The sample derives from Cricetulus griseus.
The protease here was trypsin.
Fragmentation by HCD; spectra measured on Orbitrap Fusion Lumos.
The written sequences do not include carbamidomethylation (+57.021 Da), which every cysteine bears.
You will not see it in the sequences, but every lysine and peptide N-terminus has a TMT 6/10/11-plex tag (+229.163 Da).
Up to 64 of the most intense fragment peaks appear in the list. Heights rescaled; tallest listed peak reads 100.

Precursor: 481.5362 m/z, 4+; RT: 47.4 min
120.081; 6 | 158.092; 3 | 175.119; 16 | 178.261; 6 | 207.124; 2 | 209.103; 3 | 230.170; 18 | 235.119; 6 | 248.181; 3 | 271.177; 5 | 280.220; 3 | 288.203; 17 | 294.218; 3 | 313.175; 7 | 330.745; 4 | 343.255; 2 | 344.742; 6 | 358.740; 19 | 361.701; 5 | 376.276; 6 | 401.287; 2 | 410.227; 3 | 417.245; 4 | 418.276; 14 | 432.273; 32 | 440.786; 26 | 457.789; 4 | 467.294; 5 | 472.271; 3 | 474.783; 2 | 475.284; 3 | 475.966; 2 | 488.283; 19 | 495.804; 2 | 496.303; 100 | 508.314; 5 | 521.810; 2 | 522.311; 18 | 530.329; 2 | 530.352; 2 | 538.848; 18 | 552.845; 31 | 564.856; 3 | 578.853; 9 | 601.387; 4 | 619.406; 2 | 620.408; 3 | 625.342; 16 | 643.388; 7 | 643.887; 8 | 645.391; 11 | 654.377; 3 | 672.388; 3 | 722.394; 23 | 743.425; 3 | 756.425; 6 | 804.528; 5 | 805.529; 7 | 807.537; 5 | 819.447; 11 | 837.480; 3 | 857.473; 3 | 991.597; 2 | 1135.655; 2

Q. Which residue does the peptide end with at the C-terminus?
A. That is arginine (R).

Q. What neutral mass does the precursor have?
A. Computed: 1922.116 Da. Method: (m/z − 1.00728) × 4.

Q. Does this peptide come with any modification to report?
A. None.

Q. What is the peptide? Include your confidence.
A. EKFQIPPHAELR (confidence 99%)

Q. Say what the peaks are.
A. 496.303 (b4 2+), 432.273 (b3 2+), 552.845 (b5 2+), 722.394 (y6), 358.740 (b2 2+), 488.283 (y4), 522.311 (y11 3+), 230.170 (whole tag), 288.203 (y2), 625.342 (y5), 175.119 (y1), 819.447 (y7), 313.175 (y5 2+), 235.119 (int. PH), 120.081 (imm. F), 361.701 (y6 2+), 271.177 (y2-NH3), 417.245 (y3), 158.092 (y1-NH3), 209.103 (int. HA), 410.227 (y7 2+), 991.597 (b4), 207.124 (int. PH-CO)
Apparently also in the isolation window: KTPEELLR, charge 3, m/z 481.97; its peaks: 401.287 (y3), 530.329 (y4), 756.425 (y6), 857.473 (y7)